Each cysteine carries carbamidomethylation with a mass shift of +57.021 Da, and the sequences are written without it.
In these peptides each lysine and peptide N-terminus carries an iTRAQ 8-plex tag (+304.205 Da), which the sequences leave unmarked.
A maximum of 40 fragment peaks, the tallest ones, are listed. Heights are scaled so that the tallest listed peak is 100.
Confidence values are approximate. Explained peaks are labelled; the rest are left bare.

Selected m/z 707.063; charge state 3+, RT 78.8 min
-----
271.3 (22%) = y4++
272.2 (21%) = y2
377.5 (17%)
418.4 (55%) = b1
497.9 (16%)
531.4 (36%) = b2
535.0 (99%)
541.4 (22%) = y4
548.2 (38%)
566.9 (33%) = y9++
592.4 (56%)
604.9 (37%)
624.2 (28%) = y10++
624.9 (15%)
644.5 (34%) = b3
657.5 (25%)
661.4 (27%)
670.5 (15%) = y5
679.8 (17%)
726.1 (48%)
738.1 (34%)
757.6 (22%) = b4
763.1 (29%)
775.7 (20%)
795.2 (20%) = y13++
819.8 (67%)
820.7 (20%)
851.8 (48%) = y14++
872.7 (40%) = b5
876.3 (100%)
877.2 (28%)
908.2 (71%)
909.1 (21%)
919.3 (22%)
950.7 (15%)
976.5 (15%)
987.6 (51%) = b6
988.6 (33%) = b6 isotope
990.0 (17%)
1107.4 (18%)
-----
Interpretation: LLILDDSVEM(+15.99)EIRPR (0.98)
Calculated mass: 2118.1661 Da
Share of listed intensity explained: 35%
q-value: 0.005
Order taken from the database: S7-M10, I12-R13, P14-R15

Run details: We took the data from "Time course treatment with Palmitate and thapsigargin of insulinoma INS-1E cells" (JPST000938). Material from Rattus rattus was analysed. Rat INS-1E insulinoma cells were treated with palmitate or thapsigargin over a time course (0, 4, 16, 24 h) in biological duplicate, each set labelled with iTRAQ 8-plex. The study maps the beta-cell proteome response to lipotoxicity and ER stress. Experimental condition: material: INS-1E insulinoma cells; strain: INS-1E. The peptides result from digestion with trypsin. Instrument: LTQ Orbitrap Velos (fragmentation by CID). The fragment scans are low resolution (about ±0.5 m/z).